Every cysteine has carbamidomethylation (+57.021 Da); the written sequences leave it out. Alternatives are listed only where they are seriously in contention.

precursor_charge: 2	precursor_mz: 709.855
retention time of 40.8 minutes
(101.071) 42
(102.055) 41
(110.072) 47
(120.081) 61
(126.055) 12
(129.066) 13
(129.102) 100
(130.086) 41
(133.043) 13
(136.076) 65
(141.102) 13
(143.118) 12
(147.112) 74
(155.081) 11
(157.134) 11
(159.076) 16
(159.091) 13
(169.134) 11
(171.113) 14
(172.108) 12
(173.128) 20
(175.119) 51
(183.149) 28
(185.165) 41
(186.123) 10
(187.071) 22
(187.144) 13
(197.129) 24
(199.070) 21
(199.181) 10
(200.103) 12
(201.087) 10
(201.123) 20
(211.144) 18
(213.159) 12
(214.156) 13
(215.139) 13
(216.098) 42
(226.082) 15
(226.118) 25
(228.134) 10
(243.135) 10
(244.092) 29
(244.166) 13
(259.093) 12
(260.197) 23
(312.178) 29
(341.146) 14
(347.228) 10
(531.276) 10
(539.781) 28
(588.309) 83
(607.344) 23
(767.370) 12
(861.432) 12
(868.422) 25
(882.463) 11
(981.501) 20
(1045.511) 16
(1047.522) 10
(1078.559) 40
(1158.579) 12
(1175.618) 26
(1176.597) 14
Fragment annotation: [(147.112, "y1"), (260.197, "y2"), (347.228, "y3"), (607.344, "y5"), (767.370, "y6"), (868.422, "y7"), (981.501, "y8"), (1078.559, "y9"), (539.781, "y9++"), (1175.618, "y10"), (588.309, "y10++"), (244.092, "b2"), (341.146, "b3"), (129.102, "y1-H2O"), (130.086, "y1-NH3"), (1158.579, "y10-NH3"), (226.082, "b2-H2O"), (216.098, "a2"), (102.055, "immonium E"), (133.043, "immonium C(cam)"), (136.076, "immonium Y")]
Best candidate: NEPPLTCPYSLK, 0.99
PTMs: only the fixed ones | Formula: C63H99N15O20S | Intensity explained: 48% | Bond coverage: 9 of 11 | Measured neutral mass: 1417.695 Da

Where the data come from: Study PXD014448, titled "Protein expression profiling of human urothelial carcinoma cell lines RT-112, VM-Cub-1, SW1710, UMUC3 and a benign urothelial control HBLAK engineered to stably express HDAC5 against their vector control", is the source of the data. The sample derives from Homo sapiens. The protease used was trypsin. Spectra were acquired by HCD fragmentation; the instrument was Q Exactive.